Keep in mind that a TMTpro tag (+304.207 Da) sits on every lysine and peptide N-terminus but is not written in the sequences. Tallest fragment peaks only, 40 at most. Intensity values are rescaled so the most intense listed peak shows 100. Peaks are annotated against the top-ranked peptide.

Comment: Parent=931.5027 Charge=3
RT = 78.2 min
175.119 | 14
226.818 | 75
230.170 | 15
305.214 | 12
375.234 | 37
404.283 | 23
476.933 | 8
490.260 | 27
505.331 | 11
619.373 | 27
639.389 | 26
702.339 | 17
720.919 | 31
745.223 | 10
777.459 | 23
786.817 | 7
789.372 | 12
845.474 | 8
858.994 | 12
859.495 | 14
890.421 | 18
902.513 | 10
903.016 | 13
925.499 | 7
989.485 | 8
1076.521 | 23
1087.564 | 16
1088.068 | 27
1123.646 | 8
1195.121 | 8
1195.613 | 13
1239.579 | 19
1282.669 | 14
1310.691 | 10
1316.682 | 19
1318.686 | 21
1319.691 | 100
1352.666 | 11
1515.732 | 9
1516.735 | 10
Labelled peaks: 375.234 (y3), 720.919 (b7^2+), 619.373 (b3), 490.260 (y4), 1088.068 (y16^2+ 13C), 639.389 (b6^2+), 404.283 (b1), 777.459 (b8^2+), 1076.521 (y10), 1239.579 (y11), 890.421 (y8), 702.339 (y6), 1087.564 (y16^2+), 175.119 (y1), 859.495 (b9^2+ 13C), 903.016 (b10^2+ 13C), 1195.613 (y18^2+ 13C), 305.214 (cleaved tag), 858.994 (b9^2+), 789.372 (y7), 505.331 (b2), 1352.666 (y12), 1516.735 (y13 13C), 902.513 (b10^2+), 1515.732 (y13), 845.474 (b5), 989.485 (y9), 1195.121 (y18^2+), 925.499 (p-H2O^3+)
Rank 1: VTNPEKYLYSVTSPDDSLR [99%]
Mods: only the fixed ones; Intensity explained: 63%; Bond coverage: 15 of 18; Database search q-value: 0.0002; Measured neutral mass: 2791.486 Da; Order not fixed by the main ion series: P4-E5, P14-D15, S17-L18

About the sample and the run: The peptides come from proteins digested with trypsin. The instrument used was Orbitrap Fusion Lumos.